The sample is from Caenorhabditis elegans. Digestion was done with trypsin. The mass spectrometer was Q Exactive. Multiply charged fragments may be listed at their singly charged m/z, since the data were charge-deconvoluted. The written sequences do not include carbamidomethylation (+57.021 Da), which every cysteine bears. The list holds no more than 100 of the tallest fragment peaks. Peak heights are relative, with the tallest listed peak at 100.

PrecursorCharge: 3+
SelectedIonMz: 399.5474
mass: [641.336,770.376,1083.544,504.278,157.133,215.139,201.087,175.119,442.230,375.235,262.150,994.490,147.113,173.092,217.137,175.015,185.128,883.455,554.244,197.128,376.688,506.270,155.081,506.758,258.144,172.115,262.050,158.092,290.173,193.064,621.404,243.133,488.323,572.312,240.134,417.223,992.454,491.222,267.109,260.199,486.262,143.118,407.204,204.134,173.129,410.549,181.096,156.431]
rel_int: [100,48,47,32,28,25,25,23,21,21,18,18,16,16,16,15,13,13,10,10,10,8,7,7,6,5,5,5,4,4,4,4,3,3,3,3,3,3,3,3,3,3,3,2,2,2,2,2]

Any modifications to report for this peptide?
Negative.

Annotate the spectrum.
y1 +R 175.12
y2 +S 262.15
y3 +I 375.24
y4 +E 504.28
y5 +H 641.34
y6 +E 770.38
y7 +I 883.46
y7²⁺ 442.23
y8²⁺ +E 506.76
y9 +A 1083.54
b2 +IA 185.13
y1-NH3 158.09
y4-H2O 486.26
y6-H2O²⁺ 376.69
y8-H2O 994.49
a2 157.13
internal AE-CO 173.09
internal AE 201.09
internal EI-CO 215.14
internal EI 243.13
internal EH 267.11

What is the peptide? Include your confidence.
  IAEIEHEISR (prob. 99%)

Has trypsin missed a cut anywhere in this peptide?
Missed sites: 0.